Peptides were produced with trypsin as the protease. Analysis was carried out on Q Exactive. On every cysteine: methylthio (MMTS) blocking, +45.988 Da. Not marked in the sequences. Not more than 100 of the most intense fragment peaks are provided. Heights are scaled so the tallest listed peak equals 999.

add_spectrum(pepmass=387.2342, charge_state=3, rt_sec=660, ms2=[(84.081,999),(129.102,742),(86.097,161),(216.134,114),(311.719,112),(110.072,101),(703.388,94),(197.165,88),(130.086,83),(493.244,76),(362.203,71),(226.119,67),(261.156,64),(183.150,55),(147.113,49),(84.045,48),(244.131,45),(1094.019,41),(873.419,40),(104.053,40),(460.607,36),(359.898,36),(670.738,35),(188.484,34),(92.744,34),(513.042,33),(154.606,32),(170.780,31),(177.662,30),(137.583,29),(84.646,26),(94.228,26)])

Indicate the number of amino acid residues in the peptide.
10 residues.

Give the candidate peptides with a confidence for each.
KISKPIMTNK, probability 0.99

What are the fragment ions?
147.113 y1, 261.156 y2, 362.203 y3, 493.244 y4, 703.388 y6, 129.102 y1-H2O, 130.086 y1-NH3, 244.131 y2-NH3, 84.081 imm(K-NH3), 86.097 imm(L/I), 104.053 imm(M)

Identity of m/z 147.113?
m/z 147.113 is identified as y1, representing the last residue (K), charge 1+.

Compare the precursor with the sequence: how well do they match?
The calculated m/z equals 387.2338; accordingly, the error equals +1.1 ppm.

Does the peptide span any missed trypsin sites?
1; cleavage was missed after K1.

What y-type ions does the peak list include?
y1, y2, y3, y4 and y6.